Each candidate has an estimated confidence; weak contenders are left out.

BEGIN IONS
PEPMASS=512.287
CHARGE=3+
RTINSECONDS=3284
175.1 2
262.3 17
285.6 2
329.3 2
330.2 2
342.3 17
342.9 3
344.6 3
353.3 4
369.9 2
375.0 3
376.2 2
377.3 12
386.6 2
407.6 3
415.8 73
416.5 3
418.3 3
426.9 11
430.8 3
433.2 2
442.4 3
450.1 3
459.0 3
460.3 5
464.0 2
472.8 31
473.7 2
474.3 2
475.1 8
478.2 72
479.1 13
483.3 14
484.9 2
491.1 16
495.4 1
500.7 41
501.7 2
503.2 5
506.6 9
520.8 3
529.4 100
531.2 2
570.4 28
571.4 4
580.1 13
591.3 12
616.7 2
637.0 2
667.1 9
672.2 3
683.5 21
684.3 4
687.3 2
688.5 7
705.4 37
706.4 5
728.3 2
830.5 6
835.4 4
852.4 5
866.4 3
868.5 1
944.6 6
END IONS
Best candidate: (tmt)-VLQLM(ox)NLTDSR, 99%
Chemical formula: C62[13C]4H116N17[15N]O21S | Calculated monoisotopic mass: 1533.8388 Da | Matched intensity: 77% | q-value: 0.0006 | Measured neutral mass: 1533.839 Da | Stretches of unproven order: S10-R11
Peak assignments:
y2 262.3
b1 329.3
b4^2+ 342.3
y6^2+ 353.3
y3 377.3
b5^2+ 415.8
y7^2+ 426.9
b2 442.4
y4-18 460.3
b6^2+ 472.8
y4 478.2
y4 iso1 479.1
y8^2+ 483.3
parent-18^3+ 506.6
b7^2+ 529.4
b3 570.4
b3 iso1 571.4
b8^2+ 580.1
y5 591.3
b4 683.5
y6-18 687.3
y6 705.4
y6 iso1 706.4
b5 830.5
y7-17 835.4
y7 852.4
b6 944.6

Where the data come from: Species listed for the study: Homo sapiens and Mus musculus. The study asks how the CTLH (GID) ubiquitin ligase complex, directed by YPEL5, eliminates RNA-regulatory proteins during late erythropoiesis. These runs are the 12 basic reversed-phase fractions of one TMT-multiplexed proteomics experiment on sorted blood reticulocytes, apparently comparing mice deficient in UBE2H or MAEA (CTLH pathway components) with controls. Recorded for this sample: material: sorted blood reticulocytes; method: TMT multiplexed, SPS-MS3 with FAIMS; fraction: BPRP fraction 08. Enzyme used for proteolysis: trypsin. Ions fragmented via CID. Expect fragment mass errors of up to 0.5 m/z.